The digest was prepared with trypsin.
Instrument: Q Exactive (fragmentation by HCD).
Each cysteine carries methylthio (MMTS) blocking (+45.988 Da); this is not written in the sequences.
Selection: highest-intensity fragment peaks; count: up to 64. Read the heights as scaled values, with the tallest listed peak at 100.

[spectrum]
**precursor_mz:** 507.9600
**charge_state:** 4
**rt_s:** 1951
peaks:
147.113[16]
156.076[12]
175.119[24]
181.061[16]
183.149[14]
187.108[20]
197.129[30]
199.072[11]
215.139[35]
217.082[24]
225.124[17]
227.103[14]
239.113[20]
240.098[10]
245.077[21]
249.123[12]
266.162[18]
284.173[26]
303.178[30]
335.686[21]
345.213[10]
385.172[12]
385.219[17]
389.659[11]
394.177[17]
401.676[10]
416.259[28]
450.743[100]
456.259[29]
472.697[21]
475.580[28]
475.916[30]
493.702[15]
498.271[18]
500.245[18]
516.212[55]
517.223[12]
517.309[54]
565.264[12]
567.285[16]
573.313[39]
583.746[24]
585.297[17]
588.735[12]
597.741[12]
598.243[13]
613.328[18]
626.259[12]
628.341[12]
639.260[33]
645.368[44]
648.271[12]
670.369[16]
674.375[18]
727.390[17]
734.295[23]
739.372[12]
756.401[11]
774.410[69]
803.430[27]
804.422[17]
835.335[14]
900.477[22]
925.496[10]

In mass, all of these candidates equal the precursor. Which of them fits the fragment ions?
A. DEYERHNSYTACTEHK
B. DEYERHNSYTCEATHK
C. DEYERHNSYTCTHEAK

Candidate B: DEYERHNSYTCEATHK.

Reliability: 99%
Fragment annotation: 516.212 is b8^2 | 639.260 is b10-H2O^2 | 456.259 is y4 | 284.173 is y2 | 217.082 is a2 | 734.295 is y6 | 472.697 is b7^2 | 245.077 is b2 | 266.162 is y2-H2O | 585.297 is y5 | 385.219 is y3 | 567.285 is y5-H2O | 147.113 is y1 | 835.335 is y7 | 598.243 is b9^2+i | 648.271 is b10^2 | 588.735 is b9-H2O^2 | 597.741 is b9^2